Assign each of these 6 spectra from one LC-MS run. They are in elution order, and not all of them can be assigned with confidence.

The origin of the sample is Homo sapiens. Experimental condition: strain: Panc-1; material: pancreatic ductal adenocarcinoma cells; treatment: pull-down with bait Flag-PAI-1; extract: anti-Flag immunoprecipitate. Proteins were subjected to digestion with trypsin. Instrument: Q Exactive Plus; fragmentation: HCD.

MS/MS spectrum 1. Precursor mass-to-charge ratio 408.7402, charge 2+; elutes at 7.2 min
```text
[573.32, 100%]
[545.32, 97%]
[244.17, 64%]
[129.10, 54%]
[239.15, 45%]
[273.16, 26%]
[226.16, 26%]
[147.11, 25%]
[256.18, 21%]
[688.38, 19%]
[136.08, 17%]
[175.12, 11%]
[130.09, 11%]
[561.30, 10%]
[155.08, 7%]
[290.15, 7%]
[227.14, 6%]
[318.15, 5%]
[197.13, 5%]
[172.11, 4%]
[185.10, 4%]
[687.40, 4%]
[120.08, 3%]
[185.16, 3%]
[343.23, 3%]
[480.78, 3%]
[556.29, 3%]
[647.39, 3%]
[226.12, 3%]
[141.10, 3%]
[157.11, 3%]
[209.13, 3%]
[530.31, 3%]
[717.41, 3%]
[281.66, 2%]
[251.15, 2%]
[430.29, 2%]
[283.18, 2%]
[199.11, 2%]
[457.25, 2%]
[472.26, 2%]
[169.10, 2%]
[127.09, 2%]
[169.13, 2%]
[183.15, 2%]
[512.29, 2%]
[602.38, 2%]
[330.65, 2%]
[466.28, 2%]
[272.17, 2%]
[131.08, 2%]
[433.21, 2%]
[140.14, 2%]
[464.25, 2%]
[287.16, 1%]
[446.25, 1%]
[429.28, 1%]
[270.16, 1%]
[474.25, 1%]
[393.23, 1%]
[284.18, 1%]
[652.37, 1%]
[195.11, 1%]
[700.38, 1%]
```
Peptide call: no confident match

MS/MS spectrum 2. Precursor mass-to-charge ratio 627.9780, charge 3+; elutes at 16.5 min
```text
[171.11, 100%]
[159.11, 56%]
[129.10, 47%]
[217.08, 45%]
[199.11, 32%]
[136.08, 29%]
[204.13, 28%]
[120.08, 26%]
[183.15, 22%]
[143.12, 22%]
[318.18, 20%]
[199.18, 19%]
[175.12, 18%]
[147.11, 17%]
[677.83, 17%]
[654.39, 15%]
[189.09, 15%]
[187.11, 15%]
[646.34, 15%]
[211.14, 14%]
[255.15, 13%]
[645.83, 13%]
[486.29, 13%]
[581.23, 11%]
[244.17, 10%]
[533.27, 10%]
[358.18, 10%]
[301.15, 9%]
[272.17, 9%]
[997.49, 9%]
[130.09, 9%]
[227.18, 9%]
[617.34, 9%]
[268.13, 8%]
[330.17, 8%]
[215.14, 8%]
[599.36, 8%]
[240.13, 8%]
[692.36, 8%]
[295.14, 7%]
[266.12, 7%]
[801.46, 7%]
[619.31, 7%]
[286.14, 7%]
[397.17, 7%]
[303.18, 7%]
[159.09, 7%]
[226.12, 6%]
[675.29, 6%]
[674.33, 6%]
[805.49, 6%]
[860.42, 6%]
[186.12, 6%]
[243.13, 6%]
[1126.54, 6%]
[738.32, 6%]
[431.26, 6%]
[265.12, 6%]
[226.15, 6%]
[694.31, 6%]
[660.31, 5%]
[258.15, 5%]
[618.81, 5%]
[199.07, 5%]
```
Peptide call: unidentified

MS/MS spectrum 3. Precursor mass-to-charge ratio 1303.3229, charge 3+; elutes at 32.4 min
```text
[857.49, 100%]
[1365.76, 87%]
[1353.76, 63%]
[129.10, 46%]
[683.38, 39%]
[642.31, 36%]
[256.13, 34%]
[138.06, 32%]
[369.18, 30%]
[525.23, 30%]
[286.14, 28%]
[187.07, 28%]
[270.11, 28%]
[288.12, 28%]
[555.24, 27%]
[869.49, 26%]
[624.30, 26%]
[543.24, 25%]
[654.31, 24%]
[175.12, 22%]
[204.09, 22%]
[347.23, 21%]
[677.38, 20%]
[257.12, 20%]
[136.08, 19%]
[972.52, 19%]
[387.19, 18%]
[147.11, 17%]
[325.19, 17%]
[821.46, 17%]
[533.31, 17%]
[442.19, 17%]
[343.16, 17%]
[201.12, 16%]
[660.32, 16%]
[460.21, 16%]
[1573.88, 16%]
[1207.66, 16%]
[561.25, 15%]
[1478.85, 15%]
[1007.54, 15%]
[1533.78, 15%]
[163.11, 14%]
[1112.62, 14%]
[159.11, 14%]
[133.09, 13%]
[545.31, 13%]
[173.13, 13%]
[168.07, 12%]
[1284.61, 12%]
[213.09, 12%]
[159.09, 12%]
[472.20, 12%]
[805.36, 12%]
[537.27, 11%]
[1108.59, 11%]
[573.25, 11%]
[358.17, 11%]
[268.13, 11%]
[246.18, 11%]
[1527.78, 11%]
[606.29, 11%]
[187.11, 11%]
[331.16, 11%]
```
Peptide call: no reliable match

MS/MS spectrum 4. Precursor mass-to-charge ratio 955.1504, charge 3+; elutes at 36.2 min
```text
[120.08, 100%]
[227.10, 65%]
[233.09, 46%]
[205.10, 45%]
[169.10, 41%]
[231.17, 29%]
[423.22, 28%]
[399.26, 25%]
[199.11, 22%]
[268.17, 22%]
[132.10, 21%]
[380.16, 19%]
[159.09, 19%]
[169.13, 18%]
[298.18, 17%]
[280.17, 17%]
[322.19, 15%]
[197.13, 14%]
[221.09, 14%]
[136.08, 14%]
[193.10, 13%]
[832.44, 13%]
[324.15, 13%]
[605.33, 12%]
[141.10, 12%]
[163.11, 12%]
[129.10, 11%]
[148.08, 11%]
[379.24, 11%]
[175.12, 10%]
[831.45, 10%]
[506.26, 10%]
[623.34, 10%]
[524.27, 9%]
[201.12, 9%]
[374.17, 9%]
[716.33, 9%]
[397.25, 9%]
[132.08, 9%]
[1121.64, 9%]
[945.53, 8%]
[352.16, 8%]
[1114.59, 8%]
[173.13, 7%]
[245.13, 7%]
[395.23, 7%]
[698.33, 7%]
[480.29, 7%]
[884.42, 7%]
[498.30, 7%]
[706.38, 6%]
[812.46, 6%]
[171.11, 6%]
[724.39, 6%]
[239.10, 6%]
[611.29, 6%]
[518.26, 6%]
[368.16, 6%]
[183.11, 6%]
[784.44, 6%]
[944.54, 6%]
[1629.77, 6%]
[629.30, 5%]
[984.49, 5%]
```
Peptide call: unknown

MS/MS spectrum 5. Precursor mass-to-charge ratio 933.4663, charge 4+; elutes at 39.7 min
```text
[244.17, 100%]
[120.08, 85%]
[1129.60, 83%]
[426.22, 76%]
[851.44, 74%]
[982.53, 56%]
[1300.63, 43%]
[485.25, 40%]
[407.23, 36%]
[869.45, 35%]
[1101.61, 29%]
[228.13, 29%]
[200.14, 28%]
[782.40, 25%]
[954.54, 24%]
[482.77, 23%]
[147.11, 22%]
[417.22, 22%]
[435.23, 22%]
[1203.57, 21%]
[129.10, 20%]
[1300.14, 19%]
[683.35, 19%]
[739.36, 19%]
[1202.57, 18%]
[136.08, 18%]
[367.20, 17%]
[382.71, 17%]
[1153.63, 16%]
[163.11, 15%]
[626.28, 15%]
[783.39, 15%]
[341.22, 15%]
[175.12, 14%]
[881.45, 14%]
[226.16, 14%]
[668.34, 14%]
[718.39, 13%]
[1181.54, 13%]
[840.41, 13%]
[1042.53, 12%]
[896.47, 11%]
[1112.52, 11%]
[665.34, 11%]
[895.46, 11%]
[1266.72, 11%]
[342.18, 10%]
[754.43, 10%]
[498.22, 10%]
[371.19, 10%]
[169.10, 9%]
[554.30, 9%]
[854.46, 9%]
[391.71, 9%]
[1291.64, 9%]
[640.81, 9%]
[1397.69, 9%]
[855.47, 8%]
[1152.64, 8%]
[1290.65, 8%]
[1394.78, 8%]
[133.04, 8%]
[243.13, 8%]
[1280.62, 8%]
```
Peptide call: no confident match

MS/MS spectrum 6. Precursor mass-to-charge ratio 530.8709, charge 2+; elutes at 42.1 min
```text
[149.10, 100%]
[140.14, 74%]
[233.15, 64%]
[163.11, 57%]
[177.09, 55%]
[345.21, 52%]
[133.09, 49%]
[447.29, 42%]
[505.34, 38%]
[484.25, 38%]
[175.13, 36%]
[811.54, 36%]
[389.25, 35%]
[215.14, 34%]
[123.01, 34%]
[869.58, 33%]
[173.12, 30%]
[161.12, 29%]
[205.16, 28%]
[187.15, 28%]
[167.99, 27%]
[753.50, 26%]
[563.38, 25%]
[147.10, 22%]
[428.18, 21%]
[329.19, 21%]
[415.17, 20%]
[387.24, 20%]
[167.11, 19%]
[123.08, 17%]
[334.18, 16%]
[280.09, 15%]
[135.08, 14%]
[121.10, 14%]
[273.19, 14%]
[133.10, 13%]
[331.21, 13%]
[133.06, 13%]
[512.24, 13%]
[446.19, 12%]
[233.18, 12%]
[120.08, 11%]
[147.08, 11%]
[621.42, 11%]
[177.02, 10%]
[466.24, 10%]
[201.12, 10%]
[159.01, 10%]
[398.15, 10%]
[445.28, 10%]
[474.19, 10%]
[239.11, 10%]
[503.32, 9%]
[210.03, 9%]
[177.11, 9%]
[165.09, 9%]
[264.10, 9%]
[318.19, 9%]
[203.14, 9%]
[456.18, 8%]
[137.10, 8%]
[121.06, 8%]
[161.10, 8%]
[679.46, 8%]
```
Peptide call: no reliable match